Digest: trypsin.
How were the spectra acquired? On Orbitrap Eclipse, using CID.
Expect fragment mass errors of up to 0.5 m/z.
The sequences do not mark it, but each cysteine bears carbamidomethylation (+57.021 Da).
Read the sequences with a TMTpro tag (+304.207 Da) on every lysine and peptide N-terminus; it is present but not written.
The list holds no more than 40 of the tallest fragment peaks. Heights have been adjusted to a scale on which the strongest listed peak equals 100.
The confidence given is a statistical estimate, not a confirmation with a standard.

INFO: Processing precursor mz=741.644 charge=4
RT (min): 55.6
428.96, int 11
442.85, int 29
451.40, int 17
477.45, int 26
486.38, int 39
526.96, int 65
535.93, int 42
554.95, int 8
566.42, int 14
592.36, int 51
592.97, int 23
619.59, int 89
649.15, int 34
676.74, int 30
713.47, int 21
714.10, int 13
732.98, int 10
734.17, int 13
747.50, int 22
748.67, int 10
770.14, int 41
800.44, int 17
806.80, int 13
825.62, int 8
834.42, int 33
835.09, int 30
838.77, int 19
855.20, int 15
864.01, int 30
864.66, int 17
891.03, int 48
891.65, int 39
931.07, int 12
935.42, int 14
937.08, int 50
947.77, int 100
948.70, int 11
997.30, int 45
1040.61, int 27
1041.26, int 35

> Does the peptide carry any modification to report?
No modifications to list.

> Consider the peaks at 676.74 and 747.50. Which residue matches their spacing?
It works out to 70.76, which fits alanine (A) (residue mass 71.04).

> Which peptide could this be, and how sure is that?
AATAGAHSVILEADDERTEGVDK
Probability correct: 99%

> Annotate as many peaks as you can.
442.85 b7²⁺
451.40 y1
486.38 b8²⁺
535.93 b9²⁺
554.95 y7²⁺
566.42 y2
592.36 b10²⁺
619.59 b4
649.15 b11²⁺
676.74 b5
713.47 b12²⁺
747.50 b6
748.67 b6 13C
770.14 y11²⁺
800.44 b21³⁺ or y20-H2O³⁺
806.80 b14²⁺
834.42 y12²⁺
838.77 b22³⁺
855.20 b15-H2O²⁺
891.03 y13²⁺
947.77 y14²⁺
997.30 y15²⁺
1040.61 y16²⁺

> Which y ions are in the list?
y1, y2, y7, y11, y12, y13, y14, y15 and y16.

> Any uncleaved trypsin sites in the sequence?
The peptide has 1, after R17.